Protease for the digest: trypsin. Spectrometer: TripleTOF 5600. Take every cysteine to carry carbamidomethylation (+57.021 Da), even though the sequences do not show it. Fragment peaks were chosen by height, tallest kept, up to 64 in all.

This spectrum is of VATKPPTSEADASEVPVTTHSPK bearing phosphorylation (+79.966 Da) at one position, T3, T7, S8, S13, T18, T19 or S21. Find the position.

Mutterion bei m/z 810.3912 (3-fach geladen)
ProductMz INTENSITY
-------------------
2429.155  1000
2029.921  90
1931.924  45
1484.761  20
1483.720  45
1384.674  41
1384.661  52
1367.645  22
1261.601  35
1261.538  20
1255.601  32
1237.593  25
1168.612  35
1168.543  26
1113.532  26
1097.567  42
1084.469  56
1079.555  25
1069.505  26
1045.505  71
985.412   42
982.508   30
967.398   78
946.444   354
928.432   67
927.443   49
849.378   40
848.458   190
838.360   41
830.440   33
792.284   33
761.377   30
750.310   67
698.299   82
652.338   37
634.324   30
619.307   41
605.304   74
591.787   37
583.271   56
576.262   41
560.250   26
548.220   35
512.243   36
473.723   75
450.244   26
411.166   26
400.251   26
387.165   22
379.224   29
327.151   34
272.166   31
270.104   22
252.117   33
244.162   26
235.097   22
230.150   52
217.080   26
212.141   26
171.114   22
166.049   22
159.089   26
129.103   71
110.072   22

Supporting ion data: y3 at 411.166 and y4 at 548.220. Fit: S21, not T19. y3 at 411.166 and y4 at 548.220 can be matched with the modification on S21, but not with it on T18. The ion evidence from y8^2 at 473.723, y8 at 946.444 and y9 at 1045.505 matches a modified S21 and not a modification on S13. The location is S21: VATKPPTSEADASEVPVTTHS[Phospho]PK.

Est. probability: 99%
Explained peaks:
precursor	2429.155
y8	946.444
y8-H3PO4	848.458
y19	2029.921
y8^2	473.723
y9	1045.505
y1-H2O	129.103
y6	750.310
y8-H2O	928.432
PPTSEA internal	583.271
b14	1384.661
TK internal	230.150
y19-H3PO4	1931.924
b15	1483.720
b11	1097.567
b13-H2O^2	619.307
y7	849.378
y6-H3PO4	652.338
y4	548.220
y11	1261.601
b13	1255.601
b10	982.508
b4	400.251
y2	244.162
TK-H2O internal	212.141
SE internal	217.080
y3	411.166
y4-H3PO4	450.244
b11-H2O	1079.555
b13-H2O	1237.593
imm H	110.072
b2	171.114
b14-NH3	1367.645